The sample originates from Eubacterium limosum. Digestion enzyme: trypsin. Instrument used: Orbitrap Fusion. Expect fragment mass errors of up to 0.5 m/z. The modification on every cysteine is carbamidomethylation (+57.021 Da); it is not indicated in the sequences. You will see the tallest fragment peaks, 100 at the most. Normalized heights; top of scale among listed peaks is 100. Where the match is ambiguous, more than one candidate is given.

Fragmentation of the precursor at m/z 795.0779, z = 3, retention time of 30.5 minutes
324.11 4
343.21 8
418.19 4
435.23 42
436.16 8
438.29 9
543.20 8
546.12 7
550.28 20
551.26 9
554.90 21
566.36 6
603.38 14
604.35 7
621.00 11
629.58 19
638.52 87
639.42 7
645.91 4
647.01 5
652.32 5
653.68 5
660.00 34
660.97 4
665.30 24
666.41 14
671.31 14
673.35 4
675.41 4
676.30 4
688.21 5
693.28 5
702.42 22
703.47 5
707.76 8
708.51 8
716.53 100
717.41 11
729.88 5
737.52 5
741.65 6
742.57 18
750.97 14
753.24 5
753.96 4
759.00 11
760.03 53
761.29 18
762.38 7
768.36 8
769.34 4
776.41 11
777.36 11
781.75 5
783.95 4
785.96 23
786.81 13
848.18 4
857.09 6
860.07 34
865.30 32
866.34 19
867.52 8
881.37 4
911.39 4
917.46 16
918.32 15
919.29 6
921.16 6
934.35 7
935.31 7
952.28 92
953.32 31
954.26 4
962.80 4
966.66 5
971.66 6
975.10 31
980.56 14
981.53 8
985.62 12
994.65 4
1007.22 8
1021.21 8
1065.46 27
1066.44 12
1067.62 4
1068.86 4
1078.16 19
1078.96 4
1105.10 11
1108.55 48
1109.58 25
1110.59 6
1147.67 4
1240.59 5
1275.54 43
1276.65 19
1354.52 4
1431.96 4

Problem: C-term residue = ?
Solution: Arginine (R)

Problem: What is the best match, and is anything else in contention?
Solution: VENAEKPVLQPLISAEDDPYR (99%)

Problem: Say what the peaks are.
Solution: 343.21 b3, 418.19 y3-NH3, 435.23 y3, 436.16 y3 iso1, 543.20 b5, 550.28 y4, 551.26 y4 iso1, 554.90 b10^2, 603.38 b11^2, 638.52 y11^2, 660.00 b12^2, 665.30 y5, 671.31 b6, 702.42 y12^2, 716.53 b13^2, 750.97 b14-H2O^2, 759.00 y13^2, 760.03 b14^2, 768.36 b7, 769.34 b7 iso1, 857.09 y15^2, 860.07 b16^2, 865.30 y7, 866.34 y7 iso1, 917.46 b17^2, 921.16 y16^2, 934.35 y8-H2O, 935.31 y8-NH3, 952.28 y8, 953.32 y8 iso1, 975.10 b18^2, 980.56 b9, 981.53 b9 iso1, 985.62 y17^2, 1021.21 y18^2, 1065.46 y9, 1066.44 y9 iso1, 1078.16 y19^2, 1105.10 b20^2, 1108.55 b10, 1109.58 b10 iso1, 1275.54 y11, 1276.65 y11 iso1

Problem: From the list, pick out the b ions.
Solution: b3, b5, b6, b7, b9, b10, b11, b12, b13, b14, b16, b17, b18 and b20.